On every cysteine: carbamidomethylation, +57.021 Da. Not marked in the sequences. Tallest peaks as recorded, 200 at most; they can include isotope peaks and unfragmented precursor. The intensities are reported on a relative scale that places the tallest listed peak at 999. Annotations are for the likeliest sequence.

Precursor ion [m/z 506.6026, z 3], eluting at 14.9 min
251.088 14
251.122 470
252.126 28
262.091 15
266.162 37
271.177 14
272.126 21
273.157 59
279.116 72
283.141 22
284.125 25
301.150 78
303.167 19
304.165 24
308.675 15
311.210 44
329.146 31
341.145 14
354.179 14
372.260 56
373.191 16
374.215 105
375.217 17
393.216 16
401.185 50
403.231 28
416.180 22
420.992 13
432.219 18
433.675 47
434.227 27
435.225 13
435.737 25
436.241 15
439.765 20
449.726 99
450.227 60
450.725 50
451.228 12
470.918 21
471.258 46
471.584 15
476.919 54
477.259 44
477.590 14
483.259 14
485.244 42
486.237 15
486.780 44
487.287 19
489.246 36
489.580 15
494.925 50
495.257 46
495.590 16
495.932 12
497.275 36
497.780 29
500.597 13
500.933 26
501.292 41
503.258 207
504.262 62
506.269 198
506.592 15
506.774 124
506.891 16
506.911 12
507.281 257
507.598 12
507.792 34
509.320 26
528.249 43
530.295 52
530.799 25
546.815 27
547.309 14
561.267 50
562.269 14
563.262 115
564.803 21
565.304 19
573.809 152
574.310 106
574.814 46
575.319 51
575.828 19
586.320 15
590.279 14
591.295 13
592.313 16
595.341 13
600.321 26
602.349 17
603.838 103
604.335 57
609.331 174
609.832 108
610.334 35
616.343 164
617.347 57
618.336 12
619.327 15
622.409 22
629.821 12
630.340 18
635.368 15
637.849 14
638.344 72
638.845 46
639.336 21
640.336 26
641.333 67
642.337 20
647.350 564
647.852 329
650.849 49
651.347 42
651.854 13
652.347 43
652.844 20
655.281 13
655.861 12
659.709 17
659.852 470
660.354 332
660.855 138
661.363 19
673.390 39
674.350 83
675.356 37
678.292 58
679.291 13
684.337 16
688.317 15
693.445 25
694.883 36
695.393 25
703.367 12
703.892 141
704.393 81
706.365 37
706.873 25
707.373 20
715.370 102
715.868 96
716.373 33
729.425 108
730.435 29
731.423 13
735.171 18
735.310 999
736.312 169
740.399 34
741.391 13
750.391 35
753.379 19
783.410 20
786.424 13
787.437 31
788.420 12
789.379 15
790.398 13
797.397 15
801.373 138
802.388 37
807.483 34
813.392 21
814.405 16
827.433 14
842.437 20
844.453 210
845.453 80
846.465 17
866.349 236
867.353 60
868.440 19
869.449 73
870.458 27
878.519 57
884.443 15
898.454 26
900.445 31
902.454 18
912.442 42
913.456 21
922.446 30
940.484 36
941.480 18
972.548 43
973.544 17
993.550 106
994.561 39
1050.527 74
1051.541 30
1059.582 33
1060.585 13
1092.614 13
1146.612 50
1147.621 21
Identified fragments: y12^2 = 659.852, y12^2 M+1 = 660.354, y7 = 844.453, y4 = 503.258, y11^2 = 609.331, y5 = 616.343, y10^2 = 573.809, y12^2 M+2 = 660.855, y11^2 M+1 = 609.832, y6 = 729.425, y10^2 M+1 = 574.310, y3 = 374.215, y13-17^2 = 715.370, y13-17^2 M+1 = 715.868, b7 = 674.350, y7 M+1 = 845.453, b3 = 301.150, y4 M+1 = 504.262, a3 = 273.157, y5 M+1 = 617.347, y9^2 = 530.295, y10^2 M+3 = 575.319, y10 = 1146.612, y12-18^2 = 650.849, y10^2 M+2 = 574.814, y8^2 = 486.780, y8 = 972.548, y4-18 = 485.244, y12-18^2 M+1 = 651.347, b7 M+1 = 675.356, y11^2 M+2 = 610.334, y9 = 1059.582, y13-17^2 M+2 = 716.373, int. EQA = 329.146, y6 M+1 = 730.435, y11-18^2 = 600.321, b3-17 = 284.125, y9^2 M+1 = 530.799, b3-18 = 283.141, y10-18^2 = 564.803, y10 M+1 = 1147.621, y10-18^2 M+1 = 565.304, y12^2 M+3 = 661.363, int. SSK = 303.167, b9 = 902.454, y8 M+1 = 973.544, y3 M+1 = 375.217, b8 = 789.379, y5^2 = 308.675, b9-18 = 884.443, b4-18 = 354.179, y7-17 = 827.433, parent-18^3 = 500.597, y12-18^2 M+2 = 651.854, y9 M+1 = 1060.585
Top candidate: AQTASSKDLLEQAR
Match confidence: confident
Modified residues: none
Molecular formula: C62H108N20O24
Calculated mass: 1516.7845 Da
Precursor error: +0.9 ppm
Share of listed intensity explained: 34%
Bonds covered: 10 of 13
Species: Myxococcus xanthus
Observed mass: 1516.786 Da
Order not fixed by the main ion series: A1-Q2, Q12-R14
Probable co-eluting peptide: ILSGGVDANALHKPK, charge 3, m/z 507.29; its peaks: y3 = 372.260, y4 = 509.320, y6 = 693.445, y7 = 807.483, y8 = 878.519, y9 = 993.550, y10 = 1092.614

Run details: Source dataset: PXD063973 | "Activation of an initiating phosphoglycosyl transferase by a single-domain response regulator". The specimen is from Myxococcus xanthus DK 1622. Conditions of this sample: strain: DK1622 background; material: cells. The protease here was trypsin. Instrument and fragmentation method: Orbitrap Exploris 480, HCD.